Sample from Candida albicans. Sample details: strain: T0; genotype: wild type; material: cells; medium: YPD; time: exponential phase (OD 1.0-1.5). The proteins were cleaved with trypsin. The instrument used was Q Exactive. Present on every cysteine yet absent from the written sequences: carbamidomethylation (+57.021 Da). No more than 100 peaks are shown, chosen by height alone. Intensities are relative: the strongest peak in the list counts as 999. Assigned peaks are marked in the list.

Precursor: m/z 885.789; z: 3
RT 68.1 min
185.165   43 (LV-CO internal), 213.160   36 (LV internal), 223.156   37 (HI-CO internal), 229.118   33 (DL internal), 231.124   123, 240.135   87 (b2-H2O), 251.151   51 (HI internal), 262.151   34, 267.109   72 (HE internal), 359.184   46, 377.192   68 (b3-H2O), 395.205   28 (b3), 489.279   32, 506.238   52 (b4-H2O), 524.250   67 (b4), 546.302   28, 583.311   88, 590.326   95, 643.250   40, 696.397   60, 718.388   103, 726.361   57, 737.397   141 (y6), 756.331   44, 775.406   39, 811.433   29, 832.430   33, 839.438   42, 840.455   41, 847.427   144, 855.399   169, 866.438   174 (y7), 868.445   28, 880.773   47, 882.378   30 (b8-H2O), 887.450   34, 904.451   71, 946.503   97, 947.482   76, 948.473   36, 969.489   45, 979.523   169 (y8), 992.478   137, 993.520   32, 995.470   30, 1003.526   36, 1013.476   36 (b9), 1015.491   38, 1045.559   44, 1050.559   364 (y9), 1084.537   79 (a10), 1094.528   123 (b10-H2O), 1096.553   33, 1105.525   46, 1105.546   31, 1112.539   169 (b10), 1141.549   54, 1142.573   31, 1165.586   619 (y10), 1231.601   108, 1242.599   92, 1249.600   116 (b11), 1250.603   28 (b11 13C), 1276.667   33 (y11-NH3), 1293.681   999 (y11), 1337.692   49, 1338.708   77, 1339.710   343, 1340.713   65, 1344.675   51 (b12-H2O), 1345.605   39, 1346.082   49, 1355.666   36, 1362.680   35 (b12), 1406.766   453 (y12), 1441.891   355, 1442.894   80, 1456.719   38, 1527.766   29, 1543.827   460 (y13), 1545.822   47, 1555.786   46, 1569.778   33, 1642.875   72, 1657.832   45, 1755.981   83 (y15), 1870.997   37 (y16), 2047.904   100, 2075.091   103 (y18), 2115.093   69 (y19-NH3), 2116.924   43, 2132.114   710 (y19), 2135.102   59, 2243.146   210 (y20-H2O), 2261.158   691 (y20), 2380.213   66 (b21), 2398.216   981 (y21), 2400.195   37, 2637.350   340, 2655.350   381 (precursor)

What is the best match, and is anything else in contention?
EKHEGGFDLVHIKDALENTFVTR, probability 0.99

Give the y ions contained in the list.
y6, y7, y8, y9, y10, y11, y12, y13, y15, y16, y18, y19, y20 and y21.

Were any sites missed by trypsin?
The chain stayed uncut after K2 and K13, which makes 2.

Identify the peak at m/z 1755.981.
You are looking at y15 at m/z 1755.981, which corresponds to the last 15 residues (LVHIKDALENTFVTR), charge 1+.